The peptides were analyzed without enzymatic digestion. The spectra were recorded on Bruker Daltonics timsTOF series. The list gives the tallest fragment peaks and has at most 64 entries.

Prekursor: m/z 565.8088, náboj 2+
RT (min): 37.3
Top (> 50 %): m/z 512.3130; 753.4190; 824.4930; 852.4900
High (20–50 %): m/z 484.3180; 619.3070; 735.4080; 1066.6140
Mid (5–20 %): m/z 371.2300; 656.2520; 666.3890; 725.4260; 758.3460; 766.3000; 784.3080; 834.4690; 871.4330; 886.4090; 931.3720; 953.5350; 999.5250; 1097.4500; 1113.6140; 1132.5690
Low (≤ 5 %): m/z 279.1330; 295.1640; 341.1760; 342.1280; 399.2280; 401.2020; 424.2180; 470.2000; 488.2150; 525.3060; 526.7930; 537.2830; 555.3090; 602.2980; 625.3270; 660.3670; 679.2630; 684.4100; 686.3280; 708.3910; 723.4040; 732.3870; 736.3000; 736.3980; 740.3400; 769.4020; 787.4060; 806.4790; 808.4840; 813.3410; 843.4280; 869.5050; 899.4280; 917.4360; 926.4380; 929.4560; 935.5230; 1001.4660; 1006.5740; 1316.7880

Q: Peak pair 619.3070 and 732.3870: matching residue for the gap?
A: The spacing of 113.0800 matches leucine or isoleucine (L/I), whose residue mass is 113.0841.

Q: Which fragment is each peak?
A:
y(2) 279.1330
y(6) 619.3070
y(7) 732.3870
b(3) 399.2280
b(4) 512.3130
b(6) 666.3890
b(7) 753.4190
b(8) 852.4900
b(9) 999.5250
y(6)-CH4SO 555.3090
b(7)-H2O 735.4080
b(7)-NH3 736.3980
b(8)-H2O 834.4690
b(9)-CH4SO 935.5230
a(3) 371.2300
a(4) 484.3180
a(7) 725.4260
a(8) 824.4930
internal-PGSV 341.1760
internal-PGSVM[Oxidation] 488.2150

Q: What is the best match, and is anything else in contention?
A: RELLPGSVM[Oxidation]L
Est. probability: 99%

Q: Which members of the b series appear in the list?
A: b3, b4, b6, b7, b8 and b9.